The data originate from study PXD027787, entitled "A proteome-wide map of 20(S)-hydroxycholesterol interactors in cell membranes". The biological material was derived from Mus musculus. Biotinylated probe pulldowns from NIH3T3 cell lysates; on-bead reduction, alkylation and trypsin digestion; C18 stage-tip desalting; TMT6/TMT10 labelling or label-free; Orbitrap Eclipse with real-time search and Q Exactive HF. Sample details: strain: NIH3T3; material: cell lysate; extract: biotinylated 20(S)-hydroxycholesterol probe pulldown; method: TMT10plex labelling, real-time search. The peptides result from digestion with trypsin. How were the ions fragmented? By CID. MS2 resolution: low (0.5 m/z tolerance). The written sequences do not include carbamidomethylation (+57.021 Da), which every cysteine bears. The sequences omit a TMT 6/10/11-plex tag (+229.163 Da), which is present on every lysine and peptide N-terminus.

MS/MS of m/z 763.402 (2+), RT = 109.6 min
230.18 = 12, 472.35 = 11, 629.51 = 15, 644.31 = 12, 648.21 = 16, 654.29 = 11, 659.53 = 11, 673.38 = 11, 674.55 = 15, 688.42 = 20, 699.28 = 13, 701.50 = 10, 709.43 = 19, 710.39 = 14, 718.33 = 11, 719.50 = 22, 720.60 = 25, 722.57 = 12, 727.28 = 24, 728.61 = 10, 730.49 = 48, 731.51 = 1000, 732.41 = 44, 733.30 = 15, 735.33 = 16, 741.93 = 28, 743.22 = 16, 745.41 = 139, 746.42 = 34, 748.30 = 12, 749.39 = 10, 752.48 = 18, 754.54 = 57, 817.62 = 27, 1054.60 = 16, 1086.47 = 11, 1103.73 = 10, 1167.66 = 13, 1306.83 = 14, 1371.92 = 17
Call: EISEEM[Oxidation]WK
P(correct): 90%
Mods: oxidation on M6
Elemental formula: C62[13C]8H110N12[15N]2O21S
Calculated mass: 1524.7900 Da
Cleavages seen: 2 of 7
Source protein: Uncharacterized protein (H60a, Q3TM01)
Precursor neutral mass: 1524.789 Da
Order not fixed by the main ion series: E1-E4, M6-K8
Interpreted peaks: 688.42 -> b(4) | 817.62 -> b(5) | 754.54 -> parent-H2O^2